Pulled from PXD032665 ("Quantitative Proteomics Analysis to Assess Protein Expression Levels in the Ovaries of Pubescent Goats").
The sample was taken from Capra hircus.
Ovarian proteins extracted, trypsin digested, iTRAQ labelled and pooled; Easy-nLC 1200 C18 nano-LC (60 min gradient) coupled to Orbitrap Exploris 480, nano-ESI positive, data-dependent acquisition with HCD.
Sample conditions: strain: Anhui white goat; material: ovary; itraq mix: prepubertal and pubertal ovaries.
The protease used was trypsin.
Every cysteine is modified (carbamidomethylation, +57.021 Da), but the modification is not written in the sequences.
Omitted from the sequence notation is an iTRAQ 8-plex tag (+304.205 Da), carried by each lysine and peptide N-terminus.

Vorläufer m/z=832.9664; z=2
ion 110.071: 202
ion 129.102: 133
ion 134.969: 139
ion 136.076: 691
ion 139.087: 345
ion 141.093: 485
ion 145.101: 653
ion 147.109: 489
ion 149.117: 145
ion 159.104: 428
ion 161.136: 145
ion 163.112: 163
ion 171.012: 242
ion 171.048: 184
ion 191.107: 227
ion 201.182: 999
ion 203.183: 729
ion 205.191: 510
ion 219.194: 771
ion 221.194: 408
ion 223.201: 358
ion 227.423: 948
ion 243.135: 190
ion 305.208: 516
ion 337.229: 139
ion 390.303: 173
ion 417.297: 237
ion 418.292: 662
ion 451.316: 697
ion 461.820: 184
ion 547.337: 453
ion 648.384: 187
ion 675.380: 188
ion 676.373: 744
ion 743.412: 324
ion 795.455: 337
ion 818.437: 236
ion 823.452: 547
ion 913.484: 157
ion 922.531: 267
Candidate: IEEFVYEK
Probability correct: 0.98
Modified residues: only the fixed ones | Calculated mass: 1663.9282 Da | Mass error: -6.0 ppm | Bonds covered: 6 of 7 | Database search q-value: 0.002 | From protein: Endophilin-B1 (SH3GLB1, A0A452G8R8) | Location: 75-82
Interpreted peaks: {"676.373": "b(3)", "451.316": "y(1)", "136.076": "imm Y", "418.292": "b(1)", "823.452": "b(4)", "305.208": "cleaved tag", "547.337": "b(2)", "795.455": "a(4)", "743.412": "y(3)", "922.531": "b(5)", "648.384": "a(3)", "390.303": "a(1)"}